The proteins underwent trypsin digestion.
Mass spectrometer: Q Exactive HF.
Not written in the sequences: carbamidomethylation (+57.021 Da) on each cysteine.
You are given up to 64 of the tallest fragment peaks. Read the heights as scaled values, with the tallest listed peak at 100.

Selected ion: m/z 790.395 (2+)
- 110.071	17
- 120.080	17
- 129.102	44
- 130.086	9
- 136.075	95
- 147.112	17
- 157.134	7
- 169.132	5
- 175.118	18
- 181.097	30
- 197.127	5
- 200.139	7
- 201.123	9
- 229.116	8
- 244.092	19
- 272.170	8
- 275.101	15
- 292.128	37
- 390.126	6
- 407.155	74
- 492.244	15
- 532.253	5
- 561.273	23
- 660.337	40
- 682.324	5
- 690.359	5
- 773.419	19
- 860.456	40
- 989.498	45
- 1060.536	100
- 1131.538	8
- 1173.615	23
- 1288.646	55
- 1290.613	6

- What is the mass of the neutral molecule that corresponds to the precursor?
  Neutral mass = 2 × (m/z − 1.00728) = 1578.775 Da.

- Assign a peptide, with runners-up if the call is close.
  YQDIAESIVNNASR (probable)

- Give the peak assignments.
  immonium Y = 136.08, y1 = 175.12, internal SI = 201.12, internal DI = 229.12, internal QD = 244.09, b2-NH3 = 275.10, b2 = 292.13, b3-NH3 = 390.13, b3 = 407.16, y5 = 561.27, y6 = 660.34, y7 = 773.42, y8 = 860.46, y9 = 989.50, y10 = 1060.54, y11 = 1173.62, y12 = 1288.65

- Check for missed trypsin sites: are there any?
  Missed sites: 0.

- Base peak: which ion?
  What appears at m/z 1060.536 is y10, namely the last 10 residues (AESIVNNASR), charge 1+.

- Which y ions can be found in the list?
  y1, y5, y6, y7, y8, y9, y10, y11 and y12.

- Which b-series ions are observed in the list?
  b2 and b3.